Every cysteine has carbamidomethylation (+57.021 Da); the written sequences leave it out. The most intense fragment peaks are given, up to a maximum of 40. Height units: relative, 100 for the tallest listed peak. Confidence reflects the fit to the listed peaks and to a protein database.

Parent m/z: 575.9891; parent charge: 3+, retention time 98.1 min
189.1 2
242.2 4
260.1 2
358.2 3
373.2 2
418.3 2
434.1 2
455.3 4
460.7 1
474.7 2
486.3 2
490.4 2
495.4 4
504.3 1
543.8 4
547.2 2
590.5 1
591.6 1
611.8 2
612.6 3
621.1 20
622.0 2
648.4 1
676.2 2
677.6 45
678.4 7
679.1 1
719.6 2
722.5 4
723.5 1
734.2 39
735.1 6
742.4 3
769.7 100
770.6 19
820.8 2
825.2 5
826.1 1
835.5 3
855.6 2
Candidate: STALIEYLINLHPNK
Est. probability: 99%
Molecular formula: C79H128N20O23 | Calculated mass: 1724.9461 Da | Precursor error: -0.4 ppm | Matched intensity: 73% | From protein: DNA methylase N-4/N-6 domain-containing protein (mhp400, Q600Q5) | Location: 269-283 | Species: Mesomycoplasma hyopneumoniae | Precursor neutral mass: 1724.945 Da | Order taken from the database: S1-T2, E6-L8, N10-L11, P13-K15
Peaks accounted for:
189.1 2 ?
242.2 4 b3-H2O
260.1 2 b3
358.2 3 y3
373.2 2 b4
418.3 2 ?
434.1 2 ?
455.3 4 ?
460.7 1 ?
474.7 2 ?
486.3 2 b5
490.4 2 ?
495.4 4 y4
504.3 1 ?
543.8 4 ?
547.2 2 ?
590.5 1 ?
591.6 1 ?
611.8 2 ?
612.6 3 ?
621.1 20 y10++
622.0 2 ?
648.4 1 ?
676.2 2 ?
677.6 45 y11++
678.4 7 ?
679.1 1 ?
719.6 2 ?
722.5 4 y6
723.5 1 y6 isotope
734.2 39 y12++
735.1 6 ?
742.4 3 ?
769.7 100 y13++
770.6 19 ?
820.8 2 ?
825.2 5 ?
826.1 1 ?
835.5 3 y7
855.6 2 ?

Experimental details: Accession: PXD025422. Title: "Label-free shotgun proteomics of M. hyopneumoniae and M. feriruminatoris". Species in the dataset: Mesomycoplasma hyopneumoniae 232 and Mycoplasma feriruminatoris. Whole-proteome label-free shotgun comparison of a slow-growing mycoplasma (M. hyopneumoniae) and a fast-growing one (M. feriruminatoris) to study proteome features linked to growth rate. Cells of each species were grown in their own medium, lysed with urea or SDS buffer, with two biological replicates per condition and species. Conditions of this sample: strain: 232; material: cells; medium: Hayflick medium without glucose with 0.5% sodium pyruvate; time: 48 h growth. Cleaved with trypsin. Acquisition: CID on LTQ Orbitrap Velos. Fragment masses are of low resolution, good to about 0.5 m/z.